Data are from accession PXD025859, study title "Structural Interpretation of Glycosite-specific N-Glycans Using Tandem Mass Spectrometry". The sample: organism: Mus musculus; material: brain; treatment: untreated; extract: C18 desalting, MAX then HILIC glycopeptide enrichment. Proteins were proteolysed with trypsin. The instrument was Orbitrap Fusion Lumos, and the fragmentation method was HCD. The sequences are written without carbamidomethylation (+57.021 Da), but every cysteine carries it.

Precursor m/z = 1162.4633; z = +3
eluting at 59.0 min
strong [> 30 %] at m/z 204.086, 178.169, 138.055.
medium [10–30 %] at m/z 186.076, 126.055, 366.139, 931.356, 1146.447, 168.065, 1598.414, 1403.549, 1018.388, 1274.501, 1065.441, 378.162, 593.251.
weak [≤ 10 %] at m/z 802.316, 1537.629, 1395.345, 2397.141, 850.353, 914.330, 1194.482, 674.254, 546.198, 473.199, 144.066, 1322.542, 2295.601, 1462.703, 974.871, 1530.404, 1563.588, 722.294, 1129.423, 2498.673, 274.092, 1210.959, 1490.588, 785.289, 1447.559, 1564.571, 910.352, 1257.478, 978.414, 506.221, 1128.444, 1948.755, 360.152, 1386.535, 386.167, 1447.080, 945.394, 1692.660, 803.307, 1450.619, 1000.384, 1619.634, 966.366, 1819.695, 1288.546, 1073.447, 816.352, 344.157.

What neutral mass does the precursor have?
Applying (m/z − 1.00728) × 3 yields 3484.368 Da.

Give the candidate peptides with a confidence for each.
QQECQQESQQECQQESQQESQQESQQGSS, firm

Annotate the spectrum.
344.157 (SQQ internal), 360.152 (y4-H2O), 378.162 (y4), 386.167 (b3), 473.199 (QQES internal), 506.221 (y5), 546.198 (b4), 593.251 (y6), 674.254 (b5), 722.294 (y7), 785.289 (b6-NH3), 802.316 (b6), 850.353 (y8), 914.330 (b7-NH3), 931.356 (b7), 978.414 (y9), 1000.384 (b8-H2O), 1018.388 (b8), 1065.441 (y10), 1128.444 (b9-H2O), 1129.423 (b9-NH3), 1146.447 (b9), 1194.482 (y11), 1257.478 (b10-NH3), 1274.501 (b10), 1322.542 (y12), 1386.535 (b11-NH3), 1403.549 (b11), 1450.619 (y13), 1537.629 (y14), 1563.588 (b12), 1819.695 (b14), 1948.755 (b15)